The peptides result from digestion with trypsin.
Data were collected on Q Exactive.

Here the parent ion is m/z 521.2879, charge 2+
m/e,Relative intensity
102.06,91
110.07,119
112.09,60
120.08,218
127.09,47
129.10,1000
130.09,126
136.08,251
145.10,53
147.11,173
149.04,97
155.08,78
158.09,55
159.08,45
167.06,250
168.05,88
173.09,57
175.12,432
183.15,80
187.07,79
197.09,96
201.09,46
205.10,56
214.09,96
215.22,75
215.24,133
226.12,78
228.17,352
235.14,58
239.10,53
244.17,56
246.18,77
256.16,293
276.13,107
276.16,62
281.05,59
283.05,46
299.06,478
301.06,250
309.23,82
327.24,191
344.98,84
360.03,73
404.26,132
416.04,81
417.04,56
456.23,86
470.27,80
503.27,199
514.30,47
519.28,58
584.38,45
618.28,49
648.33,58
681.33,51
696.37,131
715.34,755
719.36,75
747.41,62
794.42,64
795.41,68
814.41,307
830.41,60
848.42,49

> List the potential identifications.
VKVPDNVDR
Confidence: 99%

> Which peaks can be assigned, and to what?
112.09 (immonium R-NH3) | 158.09 (y1-NH3) | 175.12 (y1) | 228.17 (b2) | 309.23 (b3-H2O) | 327.24 (b3) | 503.27 (y4) | 618.28 (y5) | 715.34 (y6) | 814.41 (y7)

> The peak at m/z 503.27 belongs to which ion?
What appears at m/z 503.27 is y4, namely the last 4 residues (NVDR), charge 1+.

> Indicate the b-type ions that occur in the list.
b2 and b3.

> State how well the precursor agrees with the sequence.
The error is -0.2 ppm, given a calculated m/z of 521.2880.

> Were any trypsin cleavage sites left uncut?
The count is 1, after K2.